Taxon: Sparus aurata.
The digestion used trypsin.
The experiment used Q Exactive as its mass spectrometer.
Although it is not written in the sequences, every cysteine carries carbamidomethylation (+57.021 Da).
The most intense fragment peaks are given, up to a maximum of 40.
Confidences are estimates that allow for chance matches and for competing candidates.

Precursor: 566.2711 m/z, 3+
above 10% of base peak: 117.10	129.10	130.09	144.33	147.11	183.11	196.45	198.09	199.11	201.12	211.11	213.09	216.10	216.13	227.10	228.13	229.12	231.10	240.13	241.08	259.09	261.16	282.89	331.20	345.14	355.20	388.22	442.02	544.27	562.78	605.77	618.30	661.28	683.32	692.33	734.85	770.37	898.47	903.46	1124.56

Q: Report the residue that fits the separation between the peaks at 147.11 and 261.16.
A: Taking the difference yields 114.05, in agreement with asparagine (N), residue mass 114.04.

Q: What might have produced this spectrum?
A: EVSQEPEKPEPGENK
Confidence in the match: 0.99

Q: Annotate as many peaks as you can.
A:
147.11 → y1
261.16 → y2
544.27 → y5
770.37 → y7
898.47 → y8
1124.56 → y10
562.78 → y10++
734.85 → y13++
229.12 → b2
129.10 → y1-H2O
130.09 → y1-NH3
618.30 → y11-H2O++
211.11 → b2-H2O
201.12 → a2
198.09 → int SQ-H2O
199.11 → int EP-CO
216.10 → int SQ
227.10 → int EP
345.14 → int SQE
355.20 → int PEK

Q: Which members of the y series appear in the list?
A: y1, y2, y5, y7, y8, y10 and y13.